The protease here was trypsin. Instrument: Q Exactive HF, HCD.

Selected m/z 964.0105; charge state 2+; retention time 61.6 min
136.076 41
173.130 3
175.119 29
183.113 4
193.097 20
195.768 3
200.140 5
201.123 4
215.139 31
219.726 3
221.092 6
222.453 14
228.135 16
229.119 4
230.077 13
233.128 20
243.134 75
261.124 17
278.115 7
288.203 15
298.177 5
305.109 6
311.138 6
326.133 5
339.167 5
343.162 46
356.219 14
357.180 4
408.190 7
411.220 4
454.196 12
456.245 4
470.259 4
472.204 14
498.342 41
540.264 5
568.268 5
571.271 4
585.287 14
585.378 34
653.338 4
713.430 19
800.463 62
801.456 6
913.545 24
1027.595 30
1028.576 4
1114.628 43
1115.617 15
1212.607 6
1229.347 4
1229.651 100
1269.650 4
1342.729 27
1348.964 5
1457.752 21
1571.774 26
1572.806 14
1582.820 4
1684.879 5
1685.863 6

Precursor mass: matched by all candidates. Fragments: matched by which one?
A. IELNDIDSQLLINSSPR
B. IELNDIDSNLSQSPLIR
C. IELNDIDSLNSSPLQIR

Pick B, IELNDIDSNLSQSPLIR. Matched ions (b and y): 12 for A, 17 for B and 15 for C.

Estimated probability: 0.99
Ions assigned:
y1+: 175.119
y2+: 288.203
y4+: 498.342
y5+: 585.378
y6+: 713.430
y7+: 800.463
y8+: 913.545
y9+: 1027.595
y10+: 1114.628
y11+: 1229.651
y12+: 1342.729
y13+: 1457.752
y15+: 1684.879
b2+: 243.134
b3+: 356.219
b4+: 470.259
b5+: 585.287
y11-NH3+: 1212.607
b5-NH3+: 568.268
a2+: 215.139
int. LS-CO: 173.130
int. LS-H2O: 183.113
int. LN-CO: 200.140
int. LS: 201.123
int. LN: 228.135
int. DI: 229.119
int. ND: 230.077
int. SPL: 298.177
int. ELN-H2O: 339.167
int. LND: 343.162
int. ELN: 357.180
int. LNDI: 456.245
int. ELND: 472.204